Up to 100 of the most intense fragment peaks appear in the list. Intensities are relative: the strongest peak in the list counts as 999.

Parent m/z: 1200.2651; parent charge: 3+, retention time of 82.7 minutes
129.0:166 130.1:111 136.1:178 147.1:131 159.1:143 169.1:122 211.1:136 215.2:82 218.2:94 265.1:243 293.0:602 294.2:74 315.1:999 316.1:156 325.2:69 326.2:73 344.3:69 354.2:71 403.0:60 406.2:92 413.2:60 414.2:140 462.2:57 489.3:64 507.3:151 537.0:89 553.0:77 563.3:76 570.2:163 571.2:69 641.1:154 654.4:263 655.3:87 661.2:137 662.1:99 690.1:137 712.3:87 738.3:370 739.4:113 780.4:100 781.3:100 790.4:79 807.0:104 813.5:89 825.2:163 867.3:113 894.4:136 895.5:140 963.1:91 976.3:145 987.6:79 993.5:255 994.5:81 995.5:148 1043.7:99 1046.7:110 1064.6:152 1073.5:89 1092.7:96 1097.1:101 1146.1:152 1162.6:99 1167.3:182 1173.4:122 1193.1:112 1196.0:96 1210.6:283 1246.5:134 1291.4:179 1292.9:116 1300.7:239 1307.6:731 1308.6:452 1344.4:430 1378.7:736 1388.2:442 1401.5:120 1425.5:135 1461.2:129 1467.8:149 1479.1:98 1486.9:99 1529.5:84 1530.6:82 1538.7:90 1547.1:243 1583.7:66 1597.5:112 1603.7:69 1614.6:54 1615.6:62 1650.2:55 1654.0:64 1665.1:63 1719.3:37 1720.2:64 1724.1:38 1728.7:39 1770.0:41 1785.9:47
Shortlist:
- YELTGNFSPVASLQHADGFSVAPSQQEPNLVPAK - 99%
Formula: C161H244N42O52; Precursor mass error: -0.1 ppm; Matched intensity: 52%; Backbone bonds with an ion: 19 of 33; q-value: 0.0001; From protein: Tyrosine-protein kinase (Abl2, F8VQH0); Position in protein: 684-717
Fragment ions:
129.0  y_1-H2O+
147.1  y_1+
218.2  y_2+
265.1  a_2+
293.0  b_2+
315.1  y_3+
406.2  b_3+
413.2  b_7++
414.2  y_4+
507.3  b_4+
641.1  y_6+
654.4  y_12++
661.2  b_6-NH3+
738.3  y_7+
739.4  y_7+ isotope
825.2  b_7+
867.3  y_8+
894.4  b_8-H2O+
995.5  y_9+
1046.7  y_20++
1167.3  y_22++
1210.6  y_11+ or y_23++
1246.5  y_24++
1307.6  y_12+
1308.6  y_12+ isotope
1344.4  y_26++
1378.7  y_13+
1461.2  y_28++
1547.1  y_30++
1597.5  y_31++
1654.0  y_32++

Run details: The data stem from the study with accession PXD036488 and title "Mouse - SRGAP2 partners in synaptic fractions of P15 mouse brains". Biological source: Mus musculus. Experimental condition: strain: Swiss; material: brain synaptic membrane fraction; time: postnatal day 15; extract: co-immunoprecipitation, on-bead tryptic digest. Proteins were subjected to digestion with trypsin. The spectra come from Orbitrap Fusion, and fragmentation was by HCD. Fragment tolerance: 0.5 m/z.